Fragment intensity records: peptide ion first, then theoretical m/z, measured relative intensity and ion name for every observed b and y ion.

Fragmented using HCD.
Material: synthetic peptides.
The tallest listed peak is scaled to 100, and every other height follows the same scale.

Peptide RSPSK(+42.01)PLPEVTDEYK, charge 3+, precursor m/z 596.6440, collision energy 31
147.113|6 = y1+
299.669|15 = b5++
310.176|7 = y2+
348.195|24 = b6++
404.737|3 = b7++
439.219|4 = y3+
490.732|26 = y8++
547.274|1 = y9++
554.246|4 = y4+
598.331|100 = b5+
655.293|10 = y5+
754.362|16 = y6+
808.468|23 = b7+
883.404|9 = y7+
980.457|99 = y8+
1093.541|2 = y9+
1190.594|7 = y10+

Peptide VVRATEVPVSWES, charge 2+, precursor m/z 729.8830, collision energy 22
199.144|1 = b2+
235.092|15 = y2+
421.172|11 = y3+
426.751|5 = b8++
476.285|6 = b9++
508.204|12 = y4+
519.801|9 = b10++
527.330|2 = b5+
612.840|11 = b11++
656.373|10 = b6+
677.362|32 = b12++
704.325|68 = y6+
755.441|100 = b7+
803.393|4 = y7+
852.494|1 = b8+
951.562|36 = b9+
1038.594|25 = b10+
1224.674|18 = b11+

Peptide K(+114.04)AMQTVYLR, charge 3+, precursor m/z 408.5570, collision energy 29
175.119|22 = y1+
226.137|3 = y3++
275.671|1 = y4++
287.144|1 = b4++
288.203|19 = y2+
314.182|15 = b2+
445.223|20 = b3+
451.266|100 = y3+
550.335|23 = y4+
573.281|10 = b4+
651.382|23 = y5+
674.329|11 = b5+
779.441|5 = y6+

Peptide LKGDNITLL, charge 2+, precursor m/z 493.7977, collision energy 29
132.102|83 = y1+
242.186|7 = b2+
245.186|81 = y2+
346.234|8 = y3+
371.708|17 = b7++
528.278|22 = b5+
641.362|50 = b6+
742.409|100 = b7+
855.493|60 = b8+

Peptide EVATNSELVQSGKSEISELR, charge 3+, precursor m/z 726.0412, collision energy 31
175.119|29 = y1+
229.118|64 = b2+
288.203|33 = y2+
300.155|21 = b3+
401.203|4 = b4+
417.246|11 = y3+
504.278|65 = y4+
553.296|14 = y10++
617.362|40 = y5+
746.404|35 = y6+
831.439|13 = y15++
833.436|100 = y7+
880.439|9 = b17++
888.460|66 = y16++
938.984|30 = y17++
943.473|10 = b9+
974.503|57 = y18++

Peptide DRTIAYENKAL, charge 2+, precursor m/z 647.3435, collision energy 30
132.102|7 = y1+
203.139|10 = y2+
331.234|9 = y3+
486.267|14 = b4+
546.278|7 = b9++
557.304|29 = b5+
581.796|100 = b10++
589.830|12 = y10++
720.367|38 = b6+
808.420|5 = y7+
849.410|48 = b7+
963.453|42 = b8+
1091.548|18 = b9+

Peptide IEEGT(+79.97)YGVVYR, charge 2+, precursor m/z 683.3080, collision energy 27
175.119|19 = y1+
243.134|100 = b2+
338.182|31 = y2+
372.177|18 = b3+
437.251|52 = y3+
536.319|10 = y4+
562.245|17 = y9++
593.341|79 = y5+
626.766|7 = y10++
756.404|47 = y6+
937.418|11 = y7+
994.439|30 = y8+
1123.482|33 = y9+
1252.525|8 = y10+

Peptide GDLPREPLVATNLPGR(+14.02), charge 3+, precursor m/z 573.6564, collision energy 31
172.108|8 = y3++
189.135|14 = y1+
246.156|3 = y2+
286.140|3 = b3+
336.195|3 = y6++
343.209|99 = y3+
383.193|13 = b4+
439.740|16 = b8++
456.293|35 = y4+
489.274|23 = b9++
524.793|8 = b10++
539.294|3 = b5+
570.336|64 = y5+
575.317|3 = b11++
668.336|15 = b6+
671.383|65 = y6+
688.880|18 = b13++
717.415|23 = y13++
737.407|3 = b14++
742.421|64 = y7+
765.389|15 = b7+
841.489|17 = y8+
878.473|100 = b8+
977.541|44 = b9+
1048.579|25 = b10+
1263.669|3 = b12+

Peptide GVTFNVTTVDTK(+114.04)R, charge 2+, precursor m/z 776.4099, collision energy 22
157.097|1 = b2+
175.119|4 = y1+
258.145|9 = b3+
405.213|4 = b4+
417.257|1 = y2+
518.305|8 = y3+
519.256|7 = b5+
574.307|6 = y9++
618.325|22 = b6+
633.331|26 = y4+
647.841|15 = y10++
689.354|2 = b12++
698.365|31 = y11++
719.372|15 = b7+
732.400|18 = y5+
747.899|4 = y12++
820.420|4 = b8+
833.448|26 = y6+
919.488|5 = b9+
934.495|100 = y7+
1033.564|24 = y8+
1147.607|26 = y9+
1294.675|5 = y10+